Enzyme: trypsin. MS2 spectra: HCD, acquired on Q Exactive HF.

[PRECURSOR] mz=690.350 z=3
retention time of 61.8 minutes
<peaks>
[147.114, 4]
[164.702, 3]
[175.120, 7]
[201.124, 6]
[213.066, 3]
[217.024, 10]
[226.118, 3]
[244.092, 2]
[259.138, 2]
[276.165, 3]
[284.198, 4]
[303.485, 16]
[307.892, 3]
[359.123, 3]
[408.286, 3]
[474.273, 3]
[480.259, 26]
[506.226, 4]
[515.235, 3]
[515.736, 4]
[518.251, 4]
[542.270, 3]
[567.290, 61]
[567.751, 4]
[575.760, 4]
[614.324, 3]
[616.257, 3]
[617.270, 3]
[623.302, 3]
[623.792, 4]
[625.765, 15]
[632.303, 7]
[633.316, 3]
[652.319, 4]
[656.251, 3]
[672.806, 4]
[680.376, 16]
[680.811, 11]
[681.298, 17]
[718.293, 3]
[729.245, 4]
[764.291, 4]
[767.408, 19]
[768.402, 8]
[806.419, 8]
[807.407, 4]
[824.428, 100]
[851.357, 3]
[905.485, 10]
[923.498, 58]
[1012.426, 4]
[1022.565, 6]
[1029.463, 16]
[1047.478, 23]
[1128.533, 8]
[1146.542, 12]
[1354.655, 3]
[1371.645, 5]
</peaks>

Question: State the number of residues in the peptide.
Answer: 20 amino acid residues.

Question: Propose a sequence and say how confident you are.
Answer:
* LGLW[Trp->Kynurenin]GTGDNEVVGSLSGFTR (90%)

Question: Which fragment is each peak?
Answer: 175.120 y1, 201.124 int SL, 244.092 int NE, 259.138 y2-NH3, 276.165 y2, 284.198 b3, 359.123 int DNE, 474.273 b4, 480.259 y4, 567.290 y5, 680.376 y6, 767.408 y7, 806.419 y8-H2O, 807.407 y8-NH3, 824.428 y8, 905.485 y9-H2O, 923.498 y9, 1022.565 y10, 1029.463 b10-H2O, 1047.478 b10, 1128.533 b11-H2O, 1146.542 b11

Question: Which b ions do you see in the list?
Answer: b3, b4, b10 and b11.

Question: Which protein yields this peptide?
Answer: Malic enzyme (Men, Q9NIW2), residues 202 to 221; the same sequence is also encoded elsewhere (other genes: 7).

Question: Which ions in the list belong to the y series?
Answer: y1, y2, y4, y5, y6, y7, y8, y9 and y10.